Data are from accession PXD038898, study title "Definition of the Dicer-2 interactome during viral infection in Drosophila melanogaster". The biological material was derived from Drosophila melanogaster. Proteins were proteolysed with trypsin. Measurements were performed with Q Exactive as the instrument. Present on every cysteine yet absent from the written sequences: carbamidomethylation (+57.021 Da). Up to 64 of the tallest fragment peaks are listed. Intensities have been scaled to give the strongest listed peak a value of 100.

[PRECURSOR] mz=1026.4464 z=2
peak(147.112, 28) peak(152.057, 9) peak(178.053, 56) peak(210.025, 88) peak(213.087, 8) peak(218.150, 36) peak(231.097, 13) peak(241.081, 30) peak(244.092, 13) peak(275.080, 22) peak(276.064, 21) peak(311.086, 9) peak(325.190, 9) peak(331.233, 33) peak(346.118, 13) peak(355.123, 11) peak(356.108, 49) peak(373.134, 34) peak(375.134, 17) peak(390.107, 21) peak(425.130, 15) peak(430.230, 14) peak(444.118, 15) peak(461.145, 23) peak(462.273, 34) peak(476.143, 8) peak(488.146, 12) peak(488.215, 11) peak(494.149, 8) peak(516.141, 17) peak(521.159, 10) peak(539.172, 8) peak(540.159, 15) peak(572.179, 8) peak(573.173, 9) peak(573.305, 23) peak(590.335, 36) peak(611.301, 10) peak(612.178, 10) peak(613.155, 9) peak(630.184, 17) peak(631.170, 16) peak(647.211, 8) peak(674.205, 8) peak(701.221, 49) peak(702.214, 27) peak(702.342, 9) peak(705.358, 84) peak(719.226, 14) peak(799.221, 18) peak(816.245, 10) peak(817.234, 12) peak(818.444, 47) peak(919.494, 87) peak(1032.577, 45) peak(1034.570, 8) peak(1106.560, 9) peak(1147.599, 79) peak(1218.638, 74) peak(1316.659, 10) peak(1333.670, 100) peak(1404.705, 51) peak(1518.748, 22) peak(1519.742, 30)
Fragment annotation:
mz,ion
1333.670,y12
919.494,y8
705.358,y6
1147.599,y10
1218.638,y11
1404.705,y13
356.108,b3-H2O
701.221,b6-H2O
818.444,y7
1032.577,y9
218.150,y2
590.335,y5
462.273,y4
373.134,ADAD internal
331.233,y3
1519.742,y14 13C
241.081,b2-H2O
147.112,y1
573.305,y5-NH3
461.145,DCNA internal
275.080,CN internal
1518.748,y14
276.064,DC internal
390.107,DCN internal
630.184,b5-H2O
375.134,DQM internal
516.141,b4-H2O
631.170,b5-NH3
719.226,b6
346.118,a3
231.097,a2
244.092,DQ internal
817.234,b7-NH3
488.215,IDQM internal
816.245,b7-H2O
Leading candidate: EEDCNADADLTIDQMLAK
Chance of being right: 99%
Lower-ranked matches: none close
Formula: C82H134N22O35S2
Error: -2.0 ppm
Cleavages seen: 14 of 17
Measured neutral mass: 2050.878 Da